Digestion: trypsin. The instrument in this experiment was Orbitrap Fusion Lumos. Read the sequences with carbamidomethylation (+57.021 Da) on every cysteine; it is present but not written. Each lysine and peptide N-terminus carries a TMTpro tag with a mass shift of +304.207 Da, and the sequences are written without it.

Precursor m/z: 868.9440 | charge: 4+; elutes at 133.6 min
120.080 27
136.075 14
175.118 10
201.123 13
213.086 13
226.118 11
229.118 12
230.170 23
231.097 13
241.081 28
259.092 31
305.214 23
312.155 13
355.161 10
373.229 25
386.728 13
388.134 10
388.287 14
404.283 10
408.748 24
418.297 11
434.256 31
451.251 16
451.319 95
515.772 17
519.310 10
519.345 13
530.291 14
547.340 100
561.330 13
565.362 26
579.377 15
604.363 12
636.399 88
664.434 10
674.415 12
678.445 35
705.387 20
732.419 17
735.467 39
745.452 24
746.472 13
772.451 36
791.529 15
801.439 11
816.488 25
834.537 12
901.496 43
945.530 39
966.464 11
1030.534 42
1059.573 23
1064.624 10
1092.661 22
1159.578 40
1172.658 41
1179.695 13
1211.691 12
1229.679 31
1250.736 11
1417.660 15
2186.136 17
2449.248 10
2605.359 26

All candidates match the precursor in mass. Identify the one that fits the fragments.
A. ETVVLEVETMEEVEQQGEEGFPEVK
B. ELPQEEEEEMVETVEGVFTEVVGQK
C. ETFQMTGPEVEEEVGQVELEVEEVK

The answer is B. Matched b and y ions per candidate: 2 for A, 14 for B and 2 for C.

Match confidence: 99%
Fragment assignments:
| m/z | ion |
|---|---|
| 547.340 | b2 |
| 451.319 | y1 |
| 636.399 | y3 |
| 901.496 | b5 |
| 1030.534 | b6 |
| 1159.578 | b7 |
| 735.467 | y4 |
| 772.451 | b4 |
| 434.256 | b1 |
| 259.092 | int EE |
| 241.081 | int EE-H2O |
| 120.080 | immonium F |
| 305.214 | tag ion |
| 579.377 | y2 |
| 1417.660 | b9 |
| 519.345 | a2 |
| 231.097 | int ET |
| 213.086 | int ET-H2O |
| 201.123 | int TV |
| 1211.691 | y8 |
| 834.537 | y5 |
| 229.118 | int VE |
| 226.118 | int PQ |
| 388.134 | int EEE |
| 355.161 | int PQE |
| 1064.624 | y7 |